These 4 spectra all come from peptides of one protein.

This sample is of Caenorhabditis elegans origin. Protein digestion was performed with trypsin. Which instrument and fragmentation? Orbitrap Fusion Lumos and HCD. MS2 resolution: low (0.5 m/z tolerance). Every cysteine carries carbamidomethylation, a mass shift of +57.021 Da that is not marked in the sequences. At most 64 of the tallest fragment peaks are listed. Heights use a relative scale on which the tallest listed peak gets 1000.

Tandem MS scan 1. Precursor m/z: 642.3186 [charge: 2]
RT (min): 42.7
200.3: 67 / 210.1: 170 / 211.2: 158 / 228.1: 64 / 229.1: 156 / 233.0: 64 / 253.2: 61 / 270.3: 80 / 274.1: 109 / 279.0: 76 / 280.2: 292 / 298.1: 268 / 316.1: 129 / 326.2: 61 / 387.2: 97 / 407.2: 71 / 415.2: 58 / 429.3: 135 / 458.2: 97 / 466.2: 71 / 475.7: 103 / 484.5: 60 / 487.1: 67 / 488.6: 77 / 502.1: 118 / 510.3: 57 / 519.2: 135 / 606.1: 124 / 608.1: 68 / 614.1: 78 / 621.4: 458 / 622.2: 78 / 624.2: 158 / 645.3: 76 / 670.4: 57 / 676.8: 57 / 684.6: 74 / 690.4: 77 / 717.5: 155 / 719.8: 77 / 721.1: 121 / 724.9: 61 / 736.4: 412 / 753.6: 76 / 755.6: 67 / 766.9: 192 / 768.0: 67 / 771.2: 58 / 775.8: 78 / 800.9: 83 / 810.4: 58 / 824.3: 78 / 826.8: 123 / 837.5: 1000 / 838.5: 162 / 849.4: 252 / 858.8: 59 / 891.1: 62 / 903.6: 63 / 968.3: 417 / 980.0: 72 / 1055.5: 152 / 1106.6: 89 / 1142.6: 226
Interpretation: [+42.0106]-VSSMTDYALVR (high)
Matched peaks:
mz,ion
837.5,y7
621.4,y5
968.3,y8
736.4,y6
298.1,b3-H2O
1142.6,y10
838.5,y7 iso1
229.1,b2
1055.5,y9
429.3,b4-H2O
316.1,b3
274.1,y2
458.2,y4
387.2,y3
622.2,y5 iso1
645.3,b6-H2O

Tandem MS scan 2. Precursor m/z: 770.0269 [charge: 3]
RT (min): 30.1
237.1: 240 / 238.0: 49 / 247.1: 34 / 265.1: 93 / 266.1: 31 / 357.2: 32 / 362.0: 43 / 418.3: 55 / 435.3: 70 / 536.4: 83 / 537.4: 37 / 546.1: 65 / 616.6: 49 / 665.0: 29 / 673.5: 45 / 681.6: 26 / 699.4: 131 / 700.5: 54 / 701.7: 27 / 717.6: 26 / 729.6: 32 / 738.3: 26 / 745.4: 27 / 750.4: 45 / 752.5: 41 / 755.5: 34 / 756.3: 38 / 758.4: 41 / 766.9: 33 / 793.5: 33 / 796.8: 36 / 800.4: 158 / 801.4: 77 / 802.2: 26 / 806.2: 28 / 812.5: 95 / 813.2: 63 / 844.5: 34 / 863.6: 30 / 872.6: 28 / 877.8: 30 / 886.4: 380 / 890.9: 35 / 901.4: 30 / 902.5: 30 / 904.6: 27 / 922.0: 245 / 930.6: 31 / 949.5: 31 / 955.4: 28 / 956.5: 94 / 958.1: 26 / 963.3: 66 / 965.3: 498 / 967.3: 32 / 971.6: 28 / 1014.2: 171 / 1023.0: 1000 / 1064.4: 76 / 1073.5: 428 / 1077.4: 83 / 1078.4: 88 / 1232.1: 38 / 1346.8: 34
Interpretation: YTDSAFNRYLNYTYTPYR (high)
Matched peaks:
mz,ion
1023.0,y16 2+
965.3,y15 2+
1073.5,y17 2+
886.4,y13 2+
237.1,a2
800.4,y6
699.4,y5
812.5,y12 2+
265.1,b2
536.4,y4
1077.4,y8
801.4,y6 iso1
435.3,y3
418.3,y3-NH3
700.5,y5 iso1
616.6,b10 2+
673.5,b11 2+
537.4,y4 iso1
247.1,b2-H2O
955.4,b8

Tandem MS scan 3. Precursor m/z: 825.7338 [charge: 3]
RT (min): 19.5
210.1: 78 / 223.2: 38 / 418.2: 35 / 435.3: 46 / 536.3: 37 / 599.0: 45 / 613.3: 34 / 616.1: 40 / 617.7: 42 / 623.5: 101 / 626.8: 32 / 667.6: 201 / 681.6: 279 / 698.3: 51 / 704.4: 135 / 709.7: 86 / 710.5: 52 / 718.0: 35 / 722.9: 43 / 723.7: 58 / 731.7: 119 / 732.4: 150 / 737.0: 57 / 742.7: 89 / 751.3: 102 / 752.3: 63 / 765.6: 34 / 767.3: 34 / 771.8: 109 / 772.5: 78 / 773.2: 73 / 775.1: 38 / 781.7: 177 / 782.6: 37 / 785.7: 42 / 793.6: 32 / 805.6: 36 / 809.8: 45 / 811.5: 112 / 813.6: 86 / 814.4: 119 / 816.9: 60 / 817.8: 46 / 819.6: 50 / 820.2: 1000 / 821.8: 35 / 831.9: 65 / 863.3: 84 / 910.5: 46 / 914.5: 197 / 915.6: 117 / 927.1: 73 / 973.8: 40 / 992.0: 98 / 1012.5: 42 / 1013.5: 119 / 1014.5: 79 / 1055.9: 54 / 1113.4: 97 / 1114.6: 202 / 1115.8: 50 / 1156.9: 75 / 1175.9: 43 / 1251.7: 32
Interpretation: YSDKYRPQWHTVYQSTPYR (high)
Matched peaks:
mz,ion
681.6,b10 2+
1114.6,y9
914.5,y7
781.7,b12 2+
704.4,y16 3+
1013.5,y8
731.7,b11 2+
915.6,y7 iso1
771.8,y18 3+
751.3,y6
623.5,y5
992.0,y15 2+
1113.4,y17 2+
742.7,y17 3+
813.6,b6
863.3,b13 2+
1014.5,y8 iso1
927.1,b14 2+
831.9,y13 2+
752.3,y6 iso1
1115.8,y9 iso1
435.3,y3
910.5,b7
223.2,a2
536.3,y4
1251.7,y10

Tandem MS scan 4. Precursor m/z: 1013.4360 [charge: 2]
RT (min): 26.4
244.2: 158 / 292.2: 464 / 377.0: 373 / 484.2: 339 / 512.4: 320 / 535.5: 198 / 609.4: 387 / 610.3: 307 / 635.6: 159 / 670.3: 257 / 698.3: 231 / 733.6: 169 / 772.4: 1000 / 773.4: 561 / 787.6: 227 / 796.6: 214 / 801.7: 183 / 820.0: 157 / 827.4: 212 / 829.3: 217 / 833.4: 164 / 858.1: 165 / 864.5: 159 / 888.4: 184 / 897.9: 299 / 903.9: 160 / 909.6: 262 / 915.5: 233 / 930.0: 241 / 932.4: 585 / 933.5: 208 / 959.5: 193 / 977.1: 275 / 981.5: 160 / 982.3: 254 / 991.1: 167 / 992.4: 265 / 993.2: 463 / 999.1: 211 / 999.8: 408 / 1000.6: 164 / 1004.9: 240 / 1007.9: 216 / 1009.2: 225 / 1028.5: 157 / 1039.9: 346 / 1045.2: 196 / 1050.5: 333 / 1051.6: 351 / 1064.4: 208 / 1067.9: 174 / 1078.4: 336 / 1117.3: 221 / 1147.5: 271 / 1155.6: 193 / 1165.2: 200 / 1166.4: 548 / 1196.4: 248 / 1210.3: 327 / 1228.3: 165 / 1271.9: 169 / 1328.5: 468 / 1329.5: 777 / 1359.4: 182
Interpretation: YKGYWYDYDYPSSYR (high)
Matched peaks:
mz,ion
772.4,y6
773.4,y6 iso1
1328.5,y10
292.2,b2
609.4,y5
1050.5,y8
512.4,y4 or b4
1147.5,y9-H2O
670.3,a5
698.3,b5
959.5,b7-NH3
833.4,a6

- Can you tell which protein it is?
  Uncharacterized protein (CELE_R13H4.2, A5Z2W3).

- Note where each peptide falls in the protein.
  VSSMTDYALVR (2-12), YSDKYRPQWHTVYQSTPYR (46-64), YKGYWYDYDYPSSYR (119-133), YTDSAFNRYLNYTYTPYR (135-152).

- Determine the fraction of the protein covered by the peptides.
  Of 225 residues, they cover 63 (28%).